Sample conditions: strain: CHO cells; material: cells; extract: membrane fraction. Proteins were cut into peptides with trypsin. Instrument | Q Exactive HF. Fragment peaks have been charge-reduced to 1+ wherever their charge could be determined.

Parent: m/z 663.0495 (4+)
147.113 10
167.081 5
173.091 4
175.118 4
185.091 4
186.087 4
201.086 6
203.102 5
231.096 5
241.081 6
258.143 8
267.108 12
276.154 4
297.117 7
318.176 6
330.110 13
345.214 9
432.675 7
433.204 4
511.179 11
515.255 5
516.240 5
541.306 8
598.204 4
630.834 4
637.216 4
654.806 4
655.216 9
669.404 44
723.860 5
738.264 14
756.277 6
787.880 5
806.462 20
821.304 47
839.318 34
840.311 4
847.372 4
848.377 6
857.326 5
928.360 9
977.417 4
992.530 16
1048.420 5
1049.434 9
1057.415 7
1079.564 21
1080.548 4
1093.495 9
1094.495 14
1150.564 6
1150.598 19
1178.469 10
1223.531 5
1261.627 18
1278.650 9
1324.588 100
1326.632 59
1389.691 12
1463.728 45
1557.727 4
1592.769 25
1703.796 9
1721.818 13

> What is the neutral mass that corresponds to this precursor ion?
The neutral mass is 2648.169 Da, from (m/z − 1.00728) × 4.

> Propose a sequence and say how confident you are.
{"HEEDSGTTAEEGQQASGEHPARPTK": "99%"}

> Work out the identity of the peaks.
y1	147.113
int TA	173.091
int TT-H2O	185.091
int GQ	186.087
int AE	201.086
int TT	203.102
b2	267.108
y3	345.214
b4	511.179
b5	598.204
y12-H2O 2+	630.834
b6-H2O	637.216
y6	669.404
y14-NH3 2+	723.860
b7-H2O	738.264
b7	756.277
y15-H2O 2+	787.880
y7	806.462
b8-H2O	839.318
b8	857.326
b9	928.360
y9	992.530
b10	1057.415
y10	1079.564
y11	1150.598
y12-NH3	1261.627
y12	1278.650
y13-NH3	1389.691
y14	1463.728
y15	1592.769
y16-H2O	1703.796
y16	1721.818

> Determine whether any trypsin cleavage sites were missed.
There are none.

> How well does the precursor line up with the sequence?
We calculate m/z 663.0497, so the error is -0.4 ppm.

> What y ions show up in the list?
y1, y3, y6, y7, y9, y10, y11, y12, y14, y15 and y16.